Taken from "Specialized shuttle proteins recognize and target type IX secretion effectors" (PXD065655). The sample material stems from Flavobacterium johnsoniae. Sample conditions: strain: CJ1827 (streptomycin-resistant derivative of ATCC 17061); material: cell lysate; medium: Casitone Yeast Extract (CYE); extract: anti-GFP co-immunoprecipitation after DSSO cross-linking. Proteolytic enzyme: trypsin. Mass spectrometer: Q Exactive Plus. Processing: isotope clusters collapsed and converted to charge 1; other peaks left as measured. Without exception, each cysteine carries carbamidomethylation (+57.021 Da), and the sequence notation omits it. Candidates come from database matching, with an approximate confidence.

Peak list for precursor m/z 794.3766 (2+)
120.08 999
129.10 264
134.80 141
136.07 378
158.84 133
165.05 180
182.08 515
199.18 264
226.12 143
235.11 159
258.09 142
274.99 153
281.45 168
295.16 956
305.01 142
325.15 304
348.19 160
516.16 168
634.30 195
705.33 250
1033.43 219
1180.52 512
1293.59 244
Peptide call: DKNGCGLSNSFLLY (fairly confident, 90%)
Molecular formula: C69H106N18O23S
Calculated mass: 1586.7399 Da
Bond coverage: 3 of 13
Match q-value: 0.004
Protein's organism: Flavobacterium johnsoniae
Annotated peaks: 120.08: imm. F, 136.07: imm. Y, 182.08: y1, 226.12: b2-H2O, 235.11: int(SF), 295.16: y2, 348.19: int(SFL), 1033.43: b10, 1293.59: b12